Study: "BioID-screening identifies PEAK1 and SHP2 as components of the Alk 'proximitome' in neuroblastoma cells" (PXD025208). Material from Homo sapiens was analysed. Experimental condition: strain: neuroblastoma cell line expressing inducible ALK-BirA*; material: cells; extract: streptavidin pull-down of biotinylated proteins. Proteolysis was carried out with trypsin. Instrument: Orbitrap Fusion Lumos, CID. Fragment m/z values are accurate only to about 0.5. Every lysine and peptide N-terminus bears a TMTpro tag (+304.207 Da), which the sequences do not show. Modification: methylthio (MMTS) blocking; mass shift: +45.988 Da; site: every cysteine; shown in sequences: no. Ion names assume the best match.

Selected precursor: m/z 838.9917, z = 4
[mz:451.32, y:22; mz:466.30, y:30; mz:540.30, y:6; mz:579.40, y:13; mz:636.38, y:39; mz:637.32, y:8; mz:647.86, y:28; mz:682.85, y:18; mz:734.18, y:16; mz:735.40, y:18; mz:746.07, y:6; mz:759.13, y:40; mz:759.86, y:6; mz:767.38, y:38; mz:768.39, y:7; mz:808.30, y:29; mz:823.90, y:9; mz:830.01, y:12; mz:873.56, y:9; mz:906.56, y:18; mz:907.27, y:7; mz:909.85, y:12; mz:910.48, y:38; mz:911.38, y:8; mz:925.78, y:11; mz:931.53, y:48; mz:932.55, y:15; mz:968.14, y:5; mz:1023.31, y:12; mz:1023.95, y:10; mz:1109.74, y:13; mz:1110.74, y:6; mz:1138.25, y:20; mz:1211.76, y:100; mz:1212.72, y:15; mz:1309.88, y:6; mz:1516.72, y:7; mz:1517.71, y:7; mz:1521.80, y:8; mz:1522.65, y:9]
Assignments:
1211.76 b_17++
931.53 y_6
636.38 y_3
910.48 b_11++
466.30 y_6++
647.86 b_6++
451.32 y_1
1138.25 b_16++
735.40 y_4
932.55 y_6 13C
579.40 y_2
1109.74 b_15++
1023.95 b_13++
637.32 y_3 13C
746.07 b_8++
1309.88 b_19++
540.30 y_7++
Sequences that fit:
1) NESNIKPVQTVNITAGFPVVGQK, near certain, 99%
Mods: only the fixed ones
Chemical formula: C132[13C]21H253N33[15N]6O43
Precursor mass error: +1.2 ppm
Cleavages seen: 11 of 22
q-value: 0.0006
Protein's organism: Homo sapiens
Neutral mass: 3351.938 Da